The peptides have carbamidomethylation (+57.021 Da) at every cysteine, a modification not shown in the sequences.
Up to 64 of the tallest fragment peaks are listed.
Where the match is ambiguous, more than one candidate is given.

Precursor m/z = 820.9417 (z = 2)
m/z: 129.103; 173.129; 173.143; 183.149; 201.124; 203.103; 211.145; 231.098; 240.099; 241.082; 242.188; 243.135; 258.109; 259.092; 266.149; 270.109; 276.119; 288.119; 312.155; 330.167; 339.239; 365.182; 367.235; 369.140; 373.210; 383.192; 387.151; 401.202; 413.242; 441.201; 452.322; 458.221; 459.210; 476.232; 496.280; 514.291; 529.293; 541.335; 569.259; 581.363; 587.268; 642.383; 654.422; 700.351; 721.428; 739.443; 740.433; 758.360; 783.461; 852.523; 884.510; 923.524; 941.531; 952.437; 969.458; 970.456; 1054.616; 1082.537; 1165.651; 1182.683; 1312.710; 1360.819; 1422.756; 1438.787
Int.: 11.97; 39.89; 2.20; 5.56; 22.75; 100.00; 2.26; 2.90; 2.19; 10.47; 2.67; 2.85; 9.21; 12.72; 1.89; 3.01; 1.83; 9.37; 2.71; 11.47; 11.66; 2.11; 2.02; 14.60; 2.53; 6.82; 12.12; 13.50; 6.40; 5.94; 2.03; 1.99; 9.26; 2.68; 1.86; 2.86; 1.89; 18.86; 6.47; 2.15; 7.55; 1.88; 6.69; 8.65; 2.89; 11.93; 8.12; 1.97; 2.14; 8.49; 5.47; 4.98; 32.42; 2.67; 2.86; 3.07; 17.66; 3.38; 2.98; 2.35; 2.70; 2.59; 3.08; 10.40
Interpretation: SIEEQLGTEIKPIPS
Confidence: high, 99%
Other contenders: none in contention
Calculated monoisotopic mass: 1639.8669 Da; Mass error: +1.2 ppm; Cleavages seen: 11 of 14; Organism: Homo sapiens; Observed mass: 1639.869 Da; Residues whose order the peaks leave open: S1-I2, P12-I13, P14-S15
Identified fragments: 203.103 is y2; 173.129 is a2; 941.531 is y9; 201.124 is b2; 541.335 is y5; 1054.616 is y10; 369.140 is int(EEQ-H2O); 401.202 is int(LGTE); 259.092 is int(EE); 387.151 is int(EEQ); 339.239 is int(IKP); 330.167 is b3; 241.082 is int(EE-H2O); 1438.787 is b13; 288.119 is int(GTE); 459.210 is b4; 258.109 is int(EQ); 700.351 is b6; 587.268 is b5; 654.422 is y6; 569.259 is b5-H2O; 413.242 is y4; 441.201 is b4-H2O; 183.149 is int(PI-CO); 884.510 is y8; 923.524 is y9-H2O; 1082.537 is b10-H2O; 1422.756 is y13-H2O; 970.456 is b9-H2O isotope; 270.109 is int(GTE-H2O); 1165.651 is y11-NH3; 231.098 is int(TE); 969.458 is b9-H2O; 243.135 is int(IE); 312.155 is b3-H2O; 242.188 is int(IK); 1182.683 is y11; 211.145 is int(PI); 240.099 is int(EQ-H2O); 783.461 is y7; 452.322 is int(IKPI)

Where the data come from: The sample is from Homo sapiens. Dissociation method: HCD.